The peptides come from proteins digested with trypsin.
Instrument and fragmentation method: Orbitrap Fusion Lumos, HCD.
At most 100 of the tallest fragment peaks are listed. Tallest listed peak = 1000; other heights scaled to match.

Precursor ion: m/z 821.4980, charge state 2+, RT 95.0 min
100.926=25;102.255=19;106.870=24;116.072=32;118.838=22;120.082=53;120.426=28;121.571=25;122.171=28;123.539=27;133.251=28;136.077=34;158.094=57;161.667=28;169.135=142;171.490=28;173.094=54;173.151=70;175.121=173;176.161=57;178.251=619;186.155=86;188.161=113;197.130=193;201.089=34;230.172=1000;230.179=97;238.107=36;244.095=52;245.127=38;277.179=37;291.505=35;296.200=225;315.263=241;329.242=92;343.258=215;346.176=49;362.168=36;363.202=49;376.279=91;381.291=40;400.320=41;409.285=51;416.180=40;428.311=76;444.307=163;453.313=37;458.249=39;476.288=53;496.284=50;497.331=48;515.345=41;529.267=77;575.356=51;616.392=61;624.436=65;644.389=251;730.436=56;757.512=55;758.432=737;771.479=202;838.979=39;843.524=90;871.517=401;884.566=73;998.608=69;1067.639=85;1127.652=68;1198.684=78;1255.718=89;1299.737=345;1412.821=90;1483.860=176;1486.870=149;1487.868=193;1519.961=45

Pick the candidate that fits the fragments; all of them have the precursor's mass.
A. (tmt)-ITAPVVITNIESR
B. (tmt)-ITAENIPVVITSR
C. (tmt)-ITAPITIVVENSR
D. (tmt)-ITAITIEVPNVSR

B

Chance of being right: 99%
Ion assignments: 158.094 (y1-NH3+); 169.135 (PV-CO internal); 173.094 (TA internal); 175.121 (y1+); 197.130 (PV internal); 201.089 (AE internal); 230.172 (whole tag); 244.095 (EN internal); 245.127 (y2-NH3+); 296.200 (PVV internal); 315.263 (a1+); 343.258 (b1+); 346.176 (y3-NH3+); 363.202 (y3+); 409.285 (IPVV internal); 416.180 (TAEN internal); 444.307 (b2+); 476.288 (y4+); 497.331 (b3-H2O+); 515.345 (b3+); 575.356 (y5+); 616.392 (a4+); 644.389 (b4+); 730.436 (a5+); 758.432 (b5+); 771.479 (y7+); 843.524 (a6+); 871.517 (b6+); 884.566 (y8+); 998.608 (y9+); 1067.639 (b8+); 1127.652 (y10+); 1198.684 (y11+); 1299.737 (y12+)